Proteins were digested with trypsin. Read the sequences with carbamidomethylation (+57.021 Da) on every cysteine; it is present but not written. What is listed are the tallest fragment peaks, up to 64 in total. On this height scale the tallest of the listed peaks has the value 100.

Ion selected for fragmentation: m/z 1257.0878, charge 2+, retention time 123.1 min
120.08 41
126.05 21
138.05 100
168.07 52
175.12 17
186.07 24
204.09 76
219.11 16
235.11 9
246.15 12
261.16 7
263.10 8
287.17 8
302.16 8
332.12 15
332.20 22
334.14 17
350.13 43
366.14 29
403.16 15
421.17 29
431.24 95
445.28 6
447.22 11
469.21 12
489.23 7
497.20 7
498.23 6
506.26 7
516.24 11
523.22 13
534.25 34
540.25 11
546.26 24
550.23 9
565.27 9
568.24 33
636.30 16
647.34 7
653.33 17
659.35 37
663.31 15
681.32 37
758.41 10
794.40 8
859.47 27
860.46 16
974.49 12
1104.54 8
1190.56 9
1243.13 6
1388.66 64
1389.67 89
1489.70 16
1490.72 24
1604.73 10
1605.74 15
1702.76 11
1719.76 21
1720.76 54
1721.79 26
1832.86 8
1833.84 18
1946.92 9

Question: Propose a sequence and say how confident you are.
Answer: FSDFALIDDTPTSEDTVLDGQAR
Probability: 99%

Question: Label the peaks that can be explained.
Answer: imm. F (120.08), y1 (175.12), int. FA (219.11), b2 (235.11), y2 (246.15), int. DF (263.10), b3-H2O (332.12), int. FAL (332.20), int. DFA (334.14), b3 (350.13), int. SDFA (421.17), y4 (431.24), int. DFAL (447.22), a4 (469.21), b4 (497.20), a5 (540.25), y5 (546.26), b5-H2O (550.23), b5 (568.24), a6 (653.33), y6 (659.35), b6-H2O (663.31), b6 (681.32), y7 (758.41), b7 (794.40), y8 (859.47), y9 (974.49), y11 (1190.56), y13 (1388.66), y13 isotope (1389.67), y14 (1489.70), y14 isotope (1490.72), y15 (1604.73), y15 isotope (1605.74), y16-NH3 (1702.76), y16 (1719.76), y17 (1832.86)